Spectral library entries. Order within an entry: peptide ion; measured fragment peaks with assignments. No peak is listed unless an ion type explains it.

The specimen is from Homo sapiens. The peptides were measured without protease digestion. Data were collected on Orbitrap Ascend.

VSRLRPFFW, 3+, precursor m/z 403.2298
120.0808: 17 = immonium F; 159.0918: 15 = immonium W; 205.0973: 5 = y1; 306.7008: 2 = b5++; 346.7130: 2 = b6-NH3++
355.2269: 2 = b6++; 595.3677: 3 = b5-NH3; 828.5201: 28 = a7; 839.4902: 5 = b7-NH3; 856.5156: 30 = b7
975.5887: 100 = a8; 1003.5842: 18 = b8; 1108.6030: 2 = y8
P(correct): 99%